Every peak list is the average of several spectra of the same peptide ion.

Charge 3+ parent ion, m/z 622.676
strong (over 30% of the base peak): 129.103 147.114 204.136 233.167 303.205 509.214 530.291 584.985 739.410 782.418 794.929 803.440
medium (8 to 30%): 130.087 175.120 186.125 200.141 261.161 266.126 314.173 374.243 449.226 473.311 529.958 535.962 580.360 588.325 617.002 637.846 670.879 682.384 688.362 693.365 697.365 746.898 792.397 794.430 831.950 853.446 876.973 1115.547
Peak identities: 129.103 = y1-H2O; 130.087 = y1-NH3; 147.114 = y1; 186.125 = y2-H2O; 204.136 = y2; 233.167 = a2; 261.161 = b2; 266.126 = internal QH; 303.205 = y3; 374.243 = y4; 473.311 = y5; 535.962 = y14(3+); 584.985 = y15(3+); 617.002 = precursor-NH3(3+); 670.879 = y12(2+); 682.384 = b5; 688.362 = b11-H2O(2+); 697.365 = b11(2+); 739.410 = y13(2+); 746.898 = b12(2+); 782.418 = b13(2+); 794.430 = y14-H2O(2+); 794.929 = y14-NH3(2+); 803.440 = y14(2+); 831.950 = b14(2+); 876.973 = y15(2+)
Possible identities: {"LFQHRPQWGKDVAVGK": "99%"}
Modifications: none; Explained intensity: 77%; Backbone bonds with an ion: 10 of 15; Protein match: Phosphoglucomutase (pgm, P36938); Organism: Escherichia coli; Residues the ladder does not order: P6-D11

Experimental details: Species of origin: Escherichia coli. Tandem mass spectra were obtained by HCD.